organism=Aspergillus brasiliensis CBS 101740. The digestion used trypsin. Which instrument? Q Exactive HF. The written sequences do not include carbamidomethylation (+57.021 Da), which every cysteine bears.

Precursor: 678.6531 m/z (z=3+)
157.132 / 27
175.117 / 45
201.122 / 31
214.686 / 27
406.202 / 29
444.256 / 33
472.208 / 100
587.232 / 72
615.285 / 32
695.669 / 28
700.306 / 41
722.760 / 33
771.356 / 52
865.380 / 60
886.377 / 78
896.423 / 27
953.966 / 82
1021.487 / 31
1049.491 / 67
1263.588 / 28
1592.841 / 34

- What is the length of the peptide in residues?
  17 residues long.

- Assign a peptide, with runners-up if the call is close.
  NQTDRYSLAVDAIDHCR - confident, 99%

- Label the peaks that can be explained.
  472.208 = y3, 886.377 = y7, 587.232 = y4, 1049.491 = b9, 865.380 = b7, 771.356 = y6, 175.117 = y1, 700.306 = y5, 615.285 = b5, 201.122 = internal SL, 1263.588 = b11, 896.423 = y15^2

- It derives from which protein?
  Xylulose 5-phosphate/Fructose 6-phosphate phosphoketolase N-terminal domain-containing protein (ASPBRDRAFT_137379, A0A1L9U589), residues 750 to 766.

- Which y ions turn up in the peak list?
  y1, y3, y4, y5, y6, y7 and y15.